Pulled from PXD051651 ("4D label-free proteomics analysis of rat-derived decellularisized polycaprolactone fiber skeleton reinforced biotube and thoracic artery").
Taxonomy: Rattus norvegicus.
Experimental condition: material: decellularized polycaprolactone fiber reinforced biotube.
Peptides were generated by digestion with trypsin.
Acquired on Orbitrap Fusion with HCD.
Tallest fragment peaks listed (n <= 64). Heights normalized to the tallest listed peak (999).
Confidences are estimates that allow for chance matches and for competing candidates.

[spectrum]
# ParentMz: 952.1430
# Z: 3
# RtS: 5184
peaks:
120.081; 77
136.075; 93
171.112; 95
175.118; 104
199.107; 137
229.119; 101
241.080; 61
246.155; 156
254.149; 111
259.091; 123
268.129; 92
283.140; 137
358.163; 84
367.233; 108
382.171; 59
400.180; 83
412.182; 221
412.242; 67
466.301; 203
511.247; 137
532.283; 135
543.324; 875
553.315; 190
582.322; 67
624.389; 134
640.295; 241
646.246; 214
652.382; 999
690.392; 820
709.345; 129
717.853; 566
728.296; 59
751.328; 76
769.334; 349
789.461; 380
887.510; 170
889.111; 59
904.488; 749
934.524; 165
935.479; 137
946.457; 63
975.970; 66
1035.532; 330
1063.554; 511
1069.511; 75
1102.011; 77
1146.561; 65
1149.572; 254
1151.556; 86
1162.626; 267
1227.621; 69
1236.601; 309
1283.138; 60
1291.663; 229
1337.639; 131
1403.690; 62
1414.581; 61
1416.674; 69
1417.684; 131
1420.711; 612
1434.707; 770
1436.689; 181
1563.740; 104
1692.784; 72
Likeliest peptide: WPGVIVPGQEVEEPTSNMDVFPTVAR
Probability: 95%
Theoretical neutral mass: 2853.4007 Da | Mass error: +2.3 ppm | Bond coverage: 17 of 25 | Protein match: Steryl-sulfatase (Sts, P15589) | Organism: Rattus norvegicus | Precursor neutral mass: 2853.407 Da | Order not fixed by the main ion series: W1-I5, P7-Q9, P22-V24
Peak assignments:
120.081  Imm-F
171.112  internal-VA
175.118  y1
199.107  internal-PT
229.119  internal-EV
241.080  internal-EE-H2O
246.155  y2
254.149  internal-PGV
259.091  internal-EE
283.140  internal-PGQ
358.163  internal-EVE
367.233  internal-PGVI
400.180  internal-PTSN
412.182  internal-PGQE
466.301  internal-PGVIV
511.247  internal-PGQEV
543.324  y5
553.315  b5
624.389  a6
640.295  internal-PGQEVE
646.246  internal-PTSNMD
652.382  b6
690.392  y6
709.345  y13-NH3 2+
717.853  y13 2+
789.461  y7
904.488  y8
934.524  b9
946.457  precursor-NH3 3+
1035.532  y9
1063.554  b10
1102.011  y20 2+
1149.572  y10
1151.556  y21 2+
1162.626  b11
1236.601  y11
1291.663  b12
1337.639  y12
1403.690  b13-NH3
1416.674  y13-H2O
1417.684  y13-NH3
1420.711  b13
1434.707  y13
1563.740  y14
1692.784  y15